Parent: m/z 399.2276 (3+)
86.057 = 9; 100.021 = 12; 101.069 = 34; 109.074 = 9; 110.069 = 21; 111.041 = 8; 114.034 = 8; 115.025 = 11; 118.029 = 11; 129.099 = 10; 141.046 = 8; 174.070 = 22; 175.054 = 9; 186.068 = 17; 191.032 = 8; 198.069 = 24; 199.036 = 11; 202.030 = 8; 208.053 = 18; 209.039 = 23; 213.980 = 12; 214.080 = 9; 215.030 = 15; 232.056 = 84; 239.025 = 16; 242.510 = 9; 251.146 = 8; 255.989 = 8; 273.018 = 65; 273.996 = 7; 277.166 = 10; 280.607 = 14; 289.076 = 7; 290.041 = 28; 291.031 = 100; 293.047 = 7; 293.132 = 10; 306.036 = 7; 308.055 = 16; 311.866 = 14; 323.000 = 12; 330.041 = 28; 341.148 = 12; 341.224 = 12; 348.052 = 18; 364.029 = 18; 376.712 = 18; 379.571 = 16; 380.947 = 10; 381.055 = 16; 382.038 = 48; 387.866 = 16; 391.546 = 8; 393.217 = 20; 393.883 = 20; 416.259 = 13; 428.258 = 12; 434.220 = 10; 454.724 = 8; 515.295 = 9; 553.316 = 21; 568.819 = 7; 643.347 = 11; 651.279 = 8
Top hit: RALSSQHQIR
Confidence in the match: 0.90
Formula: C49H86N20O15
Calculated mass: 1194.6582 Da
Precursor error: +2.4 ppm
Intensity explained: 15%
Residues whose order the peaks leave open: R1-L3, Q8-R10
Fragment assignments:
86.057 = 9 "none"; 100.021 = 12 "none"; 101.069 = 34 "immonium Q"; 109.074 = 9 "none"; 110.069 = 21 "immonium H"; 111.041 = 8 "none"; 114.034 = 8 "none"; 115.025 = 11 "none"; 118.029 = 11 "none"; 129.099 = 10 "none"; 141.046 = 8 "none"; 174.070 = 22 "none"; 175.054 = 9 "none"; 186.068 = 17 "none"; 191.032 = 8 "none"; 198.069 = 24 "none"; 199.036 = 11 "none"; 202.030 = 8 "none"; 208.053 = 18 "none"; 209.039 = 23 "none"; 213.980 = 12 "none"; 214.080 = 9 "none"; 215.030 = 15 "none"; 232.056 = 84 "none"; 239.025 = 16 "none"; 242.510 = 9 "none"; 251.146 = 8 "none"; 255.989 = 8 "none"; 273.018 = 65 "none"; 273.996 = 7 "none"; 277.166 = 10 "y4^2"; 280.607 = 14 "none"; 289.076 = 7 "none"; 290.041 = 28 "none"; 291.031 = 100 "none"; 293.047 = 7 "none"; 293.132 = 10 "none"; 306.036 = 7 "none"; 308.055 = 16 "none"; 311.866 = 14 "none"; 323.000 = 12 "none"; 330.041 = 28 "none"; 341.148 = 12 "none"; 341.224 = 12 "b3"; 348.052 = 18 "none"; 364.029 = 18 "none"; 376.712 = 18 "none"; 379.571 = 16 "none"; 380.947 = 10 "none"; 381.055 = 16 "none"; 382.038 = 48 "none"; 387.866 = 16 "none"; 391.546 = 8 "none"; 393.217 = 20 "precursor-18^3"; 393.883 = 20 "none"; 416.259 = 13 "y3"; 428.258 = 12 "b4"; 434.220 = 10 "none"; 454.724 = 8 "none"; 515.295 = 9 "b5"; 553.316 = 21 "y4"; 568.819 = 7 "none"; 643.347 = 11 "b6"; 651.279 = 8 "none"

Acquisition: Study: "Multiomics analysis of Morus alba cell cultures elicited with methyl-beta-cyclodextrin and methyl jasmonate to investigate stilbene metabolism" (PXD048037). The sample was obtained from Morus alba. Protein cleavage by trypsin. Note that the data were acquired on 6550 iFunnel Q-TOF LC/MS with CID fragmentation.